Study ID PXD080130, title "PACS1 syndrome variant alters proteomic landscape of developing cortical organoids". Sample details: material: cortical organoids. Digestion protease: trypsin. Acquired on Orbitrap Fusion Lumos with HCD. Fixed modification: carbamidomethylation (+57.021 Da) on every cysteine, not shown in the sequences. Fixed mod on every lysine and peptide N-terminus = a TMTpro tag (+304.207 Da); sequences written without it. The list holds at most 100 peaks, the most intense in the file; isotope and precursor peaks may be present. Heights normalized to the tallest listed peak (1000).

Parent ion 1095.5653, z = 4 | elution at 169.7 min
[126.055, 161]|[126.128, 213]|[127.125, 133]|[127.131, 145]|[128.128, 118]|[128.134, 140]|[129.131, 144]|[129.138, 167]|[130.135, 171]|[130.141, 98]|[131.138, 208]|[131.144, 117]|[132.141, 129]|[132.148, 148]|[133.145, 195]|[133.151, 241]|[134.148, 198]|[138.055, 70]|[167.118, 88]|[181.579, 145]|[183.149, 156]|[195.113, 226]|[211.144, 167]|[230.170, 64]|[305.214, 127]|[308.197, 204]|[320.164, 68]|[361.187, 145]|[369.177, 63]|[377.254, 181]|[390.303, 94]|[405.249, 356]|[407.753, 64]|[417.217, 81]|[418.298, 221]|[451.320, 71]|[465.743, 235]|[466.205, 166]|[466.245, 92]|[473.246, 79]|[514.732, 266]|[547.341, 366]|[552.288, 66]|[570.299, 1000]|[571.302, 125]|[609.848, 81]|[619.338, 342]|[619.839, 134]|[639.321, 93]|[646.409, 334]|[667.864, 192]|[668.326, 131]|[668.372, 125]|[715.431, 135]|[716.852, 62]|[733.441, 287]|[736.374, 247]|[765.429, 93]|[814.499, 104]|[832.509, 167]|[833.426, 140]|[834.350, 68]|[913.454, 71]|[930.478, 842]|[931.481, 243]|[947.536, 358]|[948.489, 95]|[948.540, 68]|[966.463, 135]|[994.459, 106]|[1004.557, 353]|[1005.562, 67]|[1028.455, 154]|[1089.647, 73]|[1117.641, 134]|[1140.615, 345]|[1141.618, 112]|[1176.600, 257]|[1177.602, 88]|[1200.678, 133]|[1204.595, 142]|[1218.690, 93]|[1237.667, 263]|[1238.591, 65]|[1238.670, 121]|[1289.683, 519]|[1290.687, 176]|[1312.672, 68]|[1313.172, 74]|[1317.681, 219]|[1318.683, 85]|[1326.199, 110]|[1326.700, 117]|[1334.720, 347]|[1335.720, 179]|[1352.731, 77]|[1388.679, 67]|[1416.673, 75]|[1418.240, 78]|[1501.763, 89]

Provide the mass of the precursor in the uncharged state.
Mass (neutral) 4378.232 Da, computed as (m/z − 1.00728) × 4.

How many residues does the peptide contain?
It contains 40 residues.

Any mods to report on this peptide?
Yes; phosphorylation on S34.

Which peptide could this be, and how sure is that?
  LEVSVDGLTLSPDPEERPGAEGAPLLPPPLPPPS(+79.97)PPGSGR 99%

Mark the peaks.
126.128 reporter | 127.125 reporter | 127.131 reporter | 128.128 reporter | 128.134 reporter | 129.131 reporter | 129.138 reporter | 130.135 reporter | 130.141 reporter | 131.138 reporter | 131.144 reporter | 132.141 reporter | 132.148 reporter | 133.145 reporter | 133.151 reporter | 134.148 reporter | 167.118 int(PP-CO) | 183.149 int(PL-CO) | 195.113 int(PP) | 211.144 int(PL) | 305.214 whole tag | 308.197 int(LPP) | 320.164 y7-H3PO4 2+ | 390.303 a1 | 405.249 int(LPPP) | 417.217 y9-H3PO4 2+ | 418.298 b1 | 465.743 y10-H3PO4 2+ | 466.205 y9 2+ | 466.245 y10-H3PO4 2+ isotope | 473.246 y5 | 514.732 y10 2+ | 547.341 b2 | 552.288 y6-H2O | 570.299 y6 | 571.302 y6 isotope | 619.338 y13-H3PO4 2+ | 619.839 y13-H3PO4 2+ isotope | 639.321 y7-H3PO4 | 646.409 b3 | 667.864 y14-H3PO4 2+ | 668.326 y13 2+ | 668.372 y14-H3PO4 2+ isotope | 715.431 b4-H2O | 716.852 y14 2+ | 733.441 b4 | 736.374 y8-H3PO4 | 814.499 b5-H2O | 832.509 b5 | 833.426 y9-H3PO4 | 834.350 y8 | 930.478 y10-H3PO4 | 931.481 y10-H3PO4 isotope | 947.536 b6 | 948.540 b6 isotope | 1004.557 b7 | 1005.562 b7 isotope | 1028.455 y10 | 1089.647 a8 | 1117.641 b8 | 1140.615 y12-H3PO4 | 1141.618 y12-H3PO4 isotope | 1200.678 b9-H2O | 1218.690 b9 | 1237.667 y13-H3PO4 | 1238.591 y12 | 1238.670 y13-H3PO4 isotope | 1312.672 b23 2+ | 1313.172 b23 2+ isotope | 1326.199 y27-H3PO4 2+ | 1326.700 y27-H3PO4 2+ isotope | 1334.720 y14-H3PO4 | 1335.720 y14-H3PO4 isotope

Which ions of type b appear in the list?
b1, b2, b3, b4, b5, b6, b7, b8, b9 and b23.